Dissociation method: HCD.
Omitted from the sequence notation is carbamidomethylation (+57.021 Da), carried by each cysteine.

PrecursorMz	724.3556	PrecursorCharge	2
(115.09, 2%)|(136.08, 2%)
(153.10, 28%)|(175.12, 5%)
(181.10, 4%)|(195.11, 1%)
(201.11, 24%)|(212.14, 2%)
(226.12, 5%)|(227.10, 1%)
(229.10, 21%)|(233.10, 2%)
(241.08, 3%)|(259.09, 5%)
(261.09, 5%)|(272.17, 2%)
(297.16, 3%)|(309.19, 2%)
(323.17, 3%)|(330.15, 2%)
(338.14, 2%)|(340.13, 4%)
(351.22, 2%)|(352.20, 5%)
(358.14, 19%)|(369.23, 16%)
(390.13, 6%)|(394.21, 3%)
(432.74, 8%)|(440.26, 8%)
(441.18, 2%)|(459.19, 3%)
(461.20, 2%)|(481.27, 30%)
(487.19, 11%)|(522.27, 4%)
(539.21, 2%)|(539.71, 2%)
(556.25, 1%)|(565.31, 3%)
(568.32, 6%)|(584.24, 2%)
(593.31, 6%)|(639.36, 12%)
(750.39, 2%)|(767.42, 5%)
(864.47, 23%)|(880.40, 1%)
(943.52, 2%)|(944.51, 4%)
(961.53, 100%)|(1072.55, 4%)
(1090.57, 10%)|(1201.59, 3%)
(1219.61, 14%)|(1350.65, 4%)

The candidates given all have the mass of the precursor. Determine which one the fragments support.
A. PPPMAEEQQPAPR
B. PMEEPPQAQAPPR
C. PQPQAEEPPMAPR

B - PMEEPPQAQAPPR. b and y ion matches: 7 for A, 19 for B and 6 for C.

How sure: 99%
Peaks accounted for: 175.12 y1 | 195.11 int. PP | 201.11 a2 | 226.12 int. PQ | 227.10 int. EP | 229.10 b2 | 233.10 int. ME-CO | 241.08 int. EE-H2O | 259.09 int. EE | 261.09 int. ME | 272.17 y2 | 297.16 int. PQA | 323.17 int. PPQ | 330.15 a3 | 340.13 b3-H2O | 351.22 y3-H2O | 352.20 y3-NH3 | 358.14 b3 | 369.23 y3 | 390.13 int. MEE | 394.21 int. PPQA | 432.74 y8^2 | 440.26 y4 | 459.19 a4 | 481.27 y9^2 | 487.19 b4 | 522.27 int. PPQAQ | 556.25 a5 | 568.32 y5 | 584.24 b5 | 593.31 int. PPQAQA | 639.36 y6 | 750.39 y7-NH3 | 767.42 y7 | 864.47 y8 | 880.40 b8 | 944.51 y9-NH3 | 961.53 y9 | 1072.55 y10-H2O | 1090.57 y10 | 1201.59 y11-H2O | 1219.61 y11 | 1350.65 y12